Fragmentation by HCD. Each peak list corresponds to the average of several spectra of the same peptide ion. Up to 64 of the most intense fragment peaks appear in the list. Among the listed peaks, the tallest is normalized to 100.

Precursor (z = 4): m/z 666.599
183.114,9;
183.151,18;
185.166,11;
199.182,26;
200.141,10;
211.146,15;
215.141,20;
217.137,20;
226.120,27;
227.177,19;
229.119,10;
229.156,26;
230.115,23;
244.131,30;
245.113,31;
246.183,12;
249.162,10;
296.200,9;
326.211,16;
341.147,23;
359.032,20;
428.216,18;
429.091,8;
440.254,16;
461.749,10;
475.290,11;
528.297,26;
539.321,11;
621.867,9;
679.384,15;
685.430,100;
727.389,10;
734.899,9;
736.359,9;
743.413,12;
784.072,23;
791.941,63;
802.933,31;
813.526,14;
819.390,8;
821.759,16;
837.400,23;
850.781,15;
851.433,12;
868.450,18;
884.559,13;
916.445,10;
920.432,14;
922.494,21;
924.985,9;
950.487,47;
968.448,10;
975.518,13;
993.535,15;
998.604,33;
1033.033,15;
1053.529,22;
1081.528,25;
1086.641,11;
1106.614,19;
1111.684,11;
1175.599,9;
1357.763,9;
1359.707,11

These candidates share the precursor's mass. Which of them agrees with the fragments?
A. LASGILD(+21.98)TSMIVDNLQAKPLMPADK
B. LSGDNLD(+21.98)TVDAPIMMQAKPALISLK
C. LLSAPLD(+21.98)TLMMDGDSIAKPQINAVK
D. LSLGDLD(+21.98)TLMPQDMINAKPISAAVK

Answer: D (LSLGDLD(+21.98)TLMPQDMINAKPISAAVK).

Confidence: firm, 99%
Marked peaks:
- b2-H2O, 183.114
- internal-PI-CO, 183.151
- internal-AK, 200.141
- internal-PI, 211.146
- internal-TL, 215.141
- internal-PQ, 226.120
- internal-DL, 229.119
- y2-NH3, 229.156
- internal-SAA, 230.115
- y2, 246.183
- b3-H2O, 296.200
- internal-PQD, 341.147
- internal-PISAA, 440.254
- y5, 475.290
- y15 3+, 528.297
- internal-PISAAV, 539.321
- y12 2+, 621.867
- y13 2+, 679.384
- y7, 685.430
- y14-NH3 2+, 734.899
- b7, 736.359
- y14 2+, 743.413
- y22 3+, 784.072
- y15 2+, 791.941
- y8, 813.526
- b8-H2O, 819.390
- y23 3+, 821.759
- b8, 837.400
- y24 3+, 850.781
- y9, 884.559
- a9, 922.494
- b9, 950.487
- y10, 998.604
- y19 2+, 1033.033
- a10, 1053.529
- b10, 1081.528
- y11, 1111.684
- y22 2+, 1175.599
- y13, 1357.763